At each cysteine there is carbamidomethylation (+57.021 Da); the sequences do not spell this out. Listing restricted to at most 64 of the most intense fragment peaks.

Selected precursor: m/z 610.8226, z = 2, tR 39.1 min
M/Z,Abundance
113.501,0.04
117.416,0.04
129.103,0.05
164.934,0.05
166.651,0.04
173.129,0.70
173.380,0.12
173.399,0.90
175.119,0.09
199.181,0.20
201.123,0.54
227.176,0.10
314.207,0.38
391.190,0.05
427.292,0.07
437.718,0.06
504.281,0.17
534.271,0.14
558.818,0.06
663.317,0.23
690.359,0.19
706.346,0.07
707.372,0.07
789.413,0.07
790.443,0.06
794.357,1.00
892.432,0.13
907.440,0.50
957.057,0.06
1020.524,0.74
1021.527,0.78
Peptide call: TVLIMEMIN(+0.98)R
Estimated probability: 90%
Modifications: deamidation on N9
Molecular formula: C52H93N13O16S2
Bonds covered: 6 of 9
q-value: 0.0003
Protein's organism: Ferrimicrobium acidiphilum
Residues whose order the peaks leave open: T1-V2, M7-N9
Peaks accounted for: 173.129 is a2+ | 175.119 is y1+ | 199.181 is int LI-CO | 201.123 is b2+ | 227.176 is int LI | 314.207 is b3+ | 427.292 is b4+ | 534.271 is y4+ | 663.317 is y5+ | 794.357 is y6+ | 907.440 is y7+ | 1020.524 is y8+ | 1021.527 is y8+ isotope

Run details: Sample species: Ferrimicrobium acidiphilum DSM 19497. The sample: run type: fraction series; strain: DSM 19497; material: cells; fraction: basic reverse phase fraction 11. Protein digestion was performed with trypsin. Precursors were fragmented using HCD; instrument: Orbitrap Fusion.